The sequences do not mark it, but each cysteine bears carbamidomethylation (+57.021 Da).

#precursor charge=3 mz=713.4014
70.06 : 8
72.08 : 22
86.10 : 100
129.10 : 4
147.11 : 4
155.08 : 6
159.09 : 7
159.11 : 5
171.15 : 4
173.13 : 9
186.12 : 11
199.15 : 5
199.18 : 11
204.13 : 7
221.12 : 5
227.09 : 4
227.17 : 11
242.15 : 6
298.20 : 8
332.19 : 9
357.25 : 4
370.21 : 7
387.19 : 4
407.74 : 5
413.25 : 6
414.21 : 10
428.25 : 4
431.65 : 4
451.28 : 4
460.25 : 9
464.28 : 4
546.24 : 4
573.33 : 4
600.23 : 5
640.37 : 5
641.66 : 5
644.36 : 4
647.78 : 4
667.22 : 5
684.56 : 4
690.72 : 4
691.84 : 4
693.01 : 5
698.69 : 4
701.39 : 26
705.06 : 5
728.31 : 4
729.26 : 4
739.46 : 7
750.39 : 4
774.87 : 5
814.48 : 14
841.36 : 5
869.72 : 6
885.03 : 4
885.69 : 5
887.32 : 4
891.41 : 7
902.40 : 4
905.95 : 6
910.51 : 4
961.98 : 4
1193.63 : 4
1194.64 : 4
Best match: IIWINVGNVDSLIGALQQGK
ID confidence: firm, 99%
Modifications: none | Monoisotopic mass: 2137.1895 Da | Error: -3.3 ppm | Matched intensity: 61% | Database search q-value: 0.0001 | Protein match: ABC transporter substrate-binding protein (oppA, I3R5P9) | Protein positions: 478-497 | Protein's organism: Haloferax mediterranei | Precursor neutral mass: 2137.182 Da | Order not shown by the fragments: I4-N5, G7-N8, V9-S11
Annotation:
70.06 : 8 (?)
72.08 : 22 (immonium V)
86.10 : 100 (immonium L/I)
129.10 : 4 (?)
147.11 : 4 (y1+)
155.08 : 6 (?)
159.09 : 7 (immonium W)
159.11 : 5 (?)
171.15 : 4 (?)
173.13 : 9 (?)
186.12 : 11 (y2-H2O+)
199.15 : 5 (?)
199.18 : 11 (a2+)
204.13 : 7 (y2+)
221.12 : 5 (?)
227.09 : 4 (?)
227.17 : 11 (b2+)
242.15 : 6 (internal-LQ)
298.20 : 8 (?)
332.19 : 9 (y3+)
357.25 : 4 (?)
370.21 : 7 (internal-LQQ)
387.19 : 4 (?)
407.74 : 5 (y8++)
413.25 : 6 (b3+)
414.21 : 10 (internal-WIN)
428.25 : 4 (?)
431.65 : 4 (?)
451.28 : 4 (?)
460.25 : 9 (y4+)
464.28 : 4 (y9++)
546.24 : 4 (?)
573.33 : 4 (y5+)
600.23 : 5 (?)
640.37 : 5 (b5+)
641.66 : 5 (?)
644.36 : 4 (y6+)
647.78 : 4 (?)
667.22 : 5 (?)
684.56 : 4 (?)
690.72 : 4 (?)
691.84 : 4 (?)
693.01 : 5 (?)
698.69 : 4 (?)
701.39 : 26 (y7+)
705.06 : 5 (?)
728.31 : 4 (?)
729.26 : 4 (?)
739.46 : 7 (b6+)
750.39 : 4 (?)
774.87 : 5 (?)
814.48 : 14 (y8+)
841.36 : 5 (?)
869.72 : 6 (?)
885.03 : 4 (?)
885.69 : 5 (?)
887.32 : 4 (?)
891.41 : 7 (?)
902.40 : 4 (?)
905.95 : 6 (?)
910.51 : 4 (b8+)
961.98 : 4 (?)
1193.63 : 4 (b11-H2O+)
1194.64 : 4 (b11-H2O+ 13C)

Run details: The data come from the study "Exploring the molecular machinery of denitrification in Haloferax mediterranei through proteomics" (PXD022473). Source organism: Haloferax mediterranei ATCC 33500. Sample conditions: strain: R-4 (ATCC 33500); material: membrane fraction (detergent micelles); genotype: wild type; treatment: anaerobic with 50 mM nitrate (denitrifying); time: 6 days anaerobic incubation; medium: 20% salt water with 0.5% yeast extract; extract: Triton X-100 solubilised membrane proteins; method: reversed-phase peptide LC, positive ESI QTOF, Auto MS/MS. Peptides were generated by digestion with trypsin. The spectra were recorded with CID fragmentation.